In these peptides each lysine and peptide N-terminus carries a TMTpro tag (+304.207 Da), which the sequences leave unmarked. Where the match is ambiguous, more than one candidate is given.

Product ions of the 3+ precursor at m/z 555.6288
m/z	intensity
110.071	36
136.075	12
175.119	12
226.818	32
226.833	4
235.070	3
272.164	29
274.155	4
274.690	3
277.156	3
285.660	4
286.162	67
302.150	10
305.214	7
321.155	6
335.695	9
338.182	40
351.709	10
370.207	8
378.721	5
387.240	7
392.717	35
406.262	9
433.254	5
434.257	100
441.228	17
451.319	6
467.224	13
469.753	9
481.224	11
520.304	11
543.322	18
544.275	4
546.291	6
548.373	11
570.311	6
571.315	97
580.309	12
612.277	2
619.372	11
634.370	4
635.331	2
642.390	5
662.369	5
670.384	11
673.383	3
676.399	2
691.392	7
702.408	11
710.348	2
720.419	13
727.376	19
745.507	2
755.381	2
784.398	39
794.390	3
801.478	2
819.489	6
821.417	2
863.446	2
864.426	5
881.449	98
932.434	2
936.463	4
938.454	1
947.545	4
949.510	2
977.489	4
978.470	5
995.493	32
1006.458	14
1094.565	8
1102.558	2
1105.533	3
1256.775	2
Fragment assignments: 175.119 is y1, 338.182 is y2, 467.224 is y3, 580.309 is y4, 727.376 is y5, 784.398 is y6, 881.449 is y7, 441.228 is y7^2+, 995.493 is y8, 1094.565 is y9, 434.257 is b1, 571.315 is b2, 286.162 is b2^2+, 670.384 is b3, 335.695 is b3^2+, 392.717 is b4^2+, 469.753 is b6^2+, 321.155 is y2-NH3, 710.348 is y5-NH3, 863.446 is y7-H2O, 864.426 is y7-NH3, 977.489 is y8-H2O, 978.470 is y8-NH3, 277.156 is b2-H2O^2+, 406.262 is a1, 543.322 is a2, 642.390 is a3, 302.150 is internal PGF, 544.275 is internal PGFLE, 110.071 is immonium H, 136.075 is immonium Y, 305.214 is cleaved tag
Assignment: EHVNPGFLEYR
Estimated confidence: 99%
Close rivals: none close
Mods: only the fixed ones | Elemental formula: C70[13C]7H114N18[15N]2O21 | Calculated mass: 1663.8643 Da | Mass error: +0.2 ppm | Bonds covered: 10 of 10 | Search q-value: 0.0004 | Residues the ladder does not order: none

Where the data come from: The proteins were cleaved with trypsin. The mass spectrometer was Orbitrap Fusion Lumos.